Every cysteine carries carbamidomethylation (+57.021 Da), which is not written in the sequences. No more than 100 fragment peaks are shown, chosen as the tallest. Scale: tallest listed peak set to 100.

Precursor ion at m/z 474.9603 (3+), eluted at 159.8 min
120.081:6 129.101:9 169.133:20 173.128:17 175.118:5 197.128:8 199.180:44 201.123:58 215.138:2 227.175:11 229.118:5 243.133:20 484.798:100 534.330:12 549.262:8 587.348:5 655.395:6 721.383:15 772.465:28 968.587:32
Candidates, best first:
  ILEVPVGKELLGR | very strong
Chemical formula: C65H115N17O18 | Mass error: -1.1 ppm | Share of listed intensity explained: 87% | Bond coverage: 7 of 12 | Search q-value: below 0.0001 | Stretches of unproven order: P5-V6, G7-K8, E9-G12
Identified fragments: {"169.133": "int. VP-CO", "175.118": "y1", "197.128": "int. VP", "199.180": "a2", "201.123": "int. EV-CO", "215.138": "int. LE-CO", "227.175": "b2", "229.118": "int. EV", "243.133": "int. LE", "484.798": "y9^2+", "534.330": "y10^2+", "587.348": "y5", "655.395": "y12^2+", "772.465": "y7", "968.587": "y9"}

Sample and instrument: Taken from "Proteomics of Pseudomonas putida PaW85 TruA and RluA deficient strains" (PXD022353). The biological source of the sample is Pseudomonas putida KT2440. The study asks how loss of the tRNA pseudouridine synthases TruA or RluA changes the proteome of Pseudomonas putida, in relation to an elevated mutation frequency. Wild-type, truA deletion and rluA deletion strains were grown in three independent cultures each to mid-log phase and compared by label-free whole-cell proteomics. Recorded for this sample: strain: PaW85 (KT2440 isogenic); material: whole cells; genotype: rluA deletion; medium: M9 glucose + casamino acids; time: mid-log phase. The protease used was trypsin. What were the spectra measured on? LTQ Orbitrap XL.